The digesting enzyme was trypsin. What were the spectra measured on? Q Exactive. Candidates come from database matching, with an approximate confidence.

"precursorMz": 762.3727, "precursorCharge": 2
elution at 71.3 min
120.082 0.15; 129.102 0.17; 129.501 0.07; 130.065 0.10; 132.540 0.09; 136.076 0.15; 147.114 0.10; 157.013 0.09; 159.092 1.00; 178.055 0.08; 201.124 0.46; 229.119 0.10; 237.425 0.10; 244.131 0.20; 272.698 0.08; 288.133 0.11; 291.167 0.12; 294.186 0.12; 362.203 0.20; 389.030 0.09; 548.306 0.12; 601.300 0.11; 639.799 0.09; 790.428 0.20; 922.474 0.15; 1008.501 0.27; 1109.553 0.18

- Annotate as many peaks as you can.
  147.114 y1, 291.167 y3, 362.203 y4, 548.306 y6, 790.428 y8, 1008.501 y10, 1109.553 y11, 229.119 b2, 129.102 y1-H2O, 639.799 y12-NH3(2+), 201.124 a2, 288.133 WT internal, 159.092 W immonium

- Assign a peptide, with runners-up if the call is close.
  DLWTSMLESVASGK (99%)

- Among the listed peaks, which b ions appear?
  b2.

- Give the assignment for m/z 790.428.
  For m/z 790.428, the assignment is y8: the last 8 residues (LESVASGK), charge 1+.

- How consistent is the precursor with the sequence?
  Expected m/z 762.3741; deviation -1.9 ppm.